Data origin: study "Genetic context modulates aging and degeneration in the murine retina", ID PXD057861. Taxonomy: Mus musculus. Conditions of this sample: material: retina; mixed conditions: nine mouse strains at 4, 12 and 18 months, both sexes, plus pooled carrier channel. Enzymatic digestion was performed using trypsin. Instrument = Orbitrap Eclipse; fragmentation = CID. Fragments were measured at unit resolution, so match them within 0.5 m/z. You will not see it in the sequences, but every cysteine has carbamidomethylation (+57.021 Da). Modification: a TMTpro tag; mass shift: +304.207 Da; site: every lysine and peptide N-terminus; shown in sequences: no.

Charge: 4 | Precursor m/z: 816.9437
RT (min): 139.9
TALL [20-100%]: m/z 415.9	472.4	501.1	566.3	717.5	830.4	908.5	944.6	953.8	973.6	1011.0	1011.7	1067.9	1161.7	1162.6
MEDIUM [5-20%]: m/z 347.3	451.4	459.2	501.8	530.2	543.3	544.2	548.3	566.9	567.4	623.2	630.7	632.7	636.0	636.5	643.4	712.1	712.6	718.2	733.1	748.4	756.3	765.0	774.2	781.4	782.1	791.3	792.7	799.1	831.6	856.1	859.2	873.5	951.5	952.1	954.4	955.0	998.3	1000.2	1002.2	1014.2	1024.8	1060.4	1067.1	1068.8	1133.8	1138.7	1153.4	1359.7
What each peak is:
347.3: y3 +TAR
543.3: y5 +PV
953.8: y14++
1011.0: y15++ +D
1067.9: y16++ +L
712.1: y16+++
1161.7: y18++ +GM
717.5: b4
830.4: b5 +L
415.9: b5++
501.1: b7++ +LG
623.2: b9++ +ML
1359.7: b10 +D
831.6: b5 iso1
Sequences that fit: {"DLAILLGMLDPVEKDDNNM(ox)PVTAR": "very likely"}
Modified residues: oxidation on M19 | Monoisotopic mass: 3263.7391 Da | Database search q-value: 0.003 | From protein: Peroxiredoxin-6 (Prdx6, O08709) | Residues: 109-132 | Residues the ladder does not order: D1-I4, P11-M19, P20-V21, T22-R24